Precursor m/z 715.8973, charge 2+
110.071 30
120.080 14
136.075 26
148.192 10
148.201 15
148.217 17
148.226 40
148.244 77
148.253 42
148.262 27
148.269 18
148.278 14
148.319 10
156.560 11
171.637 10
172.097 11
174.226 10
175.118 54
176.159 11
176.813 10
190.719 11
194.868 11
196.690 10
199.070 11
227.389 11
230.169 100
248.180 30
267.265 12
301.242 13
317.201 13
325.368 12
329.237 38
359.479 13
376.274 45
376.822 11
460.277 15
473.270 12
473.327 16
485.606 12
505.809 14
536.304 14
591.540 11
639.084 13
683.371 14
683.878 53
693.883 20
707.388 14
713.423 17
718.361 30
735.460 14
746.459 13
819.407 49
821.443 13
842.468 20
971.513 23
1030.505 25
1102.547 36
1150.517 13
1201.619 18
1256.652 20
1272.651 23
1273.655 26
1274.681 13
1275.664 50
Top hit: (tmt)-VMEETPNILR
Est. probability: 99%
Mods: a TMT 6/10/11-plex tag on the N-terminus
Theoretical neutral mass: 1429.7802 Da
Cleavages seen: 7 of 9
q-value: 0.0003
Neutral mass: 1429.780 Da
Peak annotations: y1 (175.12); intact tag (230.17); a1 (301.24); b1 (329.24); b2 (460.28); y6 (713.42); b4 (718.36); b5 (819.41); y7 (842.47); y8 (971.51); b7 (1030.51); y9 (1102.55)

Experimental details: The sample originates from Felis catus. The peptides result from digestion with trypsin. Spectra were acquired on Orbitrap Fusion Lumos.